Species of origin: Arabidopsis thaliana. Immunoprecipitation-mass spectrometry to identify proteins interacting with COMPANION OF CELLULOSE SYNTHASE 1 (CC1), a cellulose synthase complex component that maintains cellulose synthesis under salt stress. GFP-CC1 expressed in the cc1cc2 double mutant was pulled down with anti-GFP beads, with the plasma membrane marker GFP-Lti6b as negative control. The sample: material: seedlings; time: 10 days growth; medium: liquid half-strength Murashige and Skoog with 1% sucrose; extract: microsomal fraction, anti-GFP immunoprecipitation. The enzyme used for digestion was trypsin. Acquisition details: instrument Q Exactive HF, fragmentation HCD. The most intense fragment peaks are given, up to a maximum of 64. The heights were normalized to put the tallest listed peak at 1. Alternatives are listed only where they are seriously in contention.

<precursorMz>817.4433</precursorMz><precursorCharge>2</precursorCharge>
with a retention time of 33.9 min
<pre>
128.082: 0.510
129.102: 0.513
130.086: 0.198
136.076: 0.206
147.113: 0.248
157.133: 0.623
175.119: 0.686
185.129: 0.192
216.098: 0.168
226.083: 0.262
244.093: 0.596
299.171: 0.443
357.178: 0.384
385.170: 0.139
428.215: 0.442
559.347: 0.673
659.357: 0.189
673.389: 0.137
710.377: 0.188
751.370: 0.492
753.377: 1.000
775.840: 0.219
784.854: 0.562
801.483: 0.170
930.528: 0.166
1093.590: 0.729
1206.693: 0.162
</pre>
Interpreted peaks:
129.10,y1-H2O
130.09,y1-NH3
136.08,immonium Y
147.11,y1
157.13,a2
185.13,b2
216.10,internal NE-CO
226.08,internal NE-H2O
244.09,internal NE
299.17,b3
357.18,internal INE
428.22,b4
559.35,y5
659.36,y11-H2O^2+
673.39,y6
801.48,y7
930.53,y8
1093.59,y9
Shortlist:
* AINEIYEKNPTTIK	confident, 99%
Modifications: none
Elemental formula: C73H120N18O24
Mass error: -0.1 ppm
Share of listed intensity explained: 62%
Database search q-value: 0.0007
Precursor neutral mass: 1632.872 Da
Order taken from the database: A1-I2, P10-I13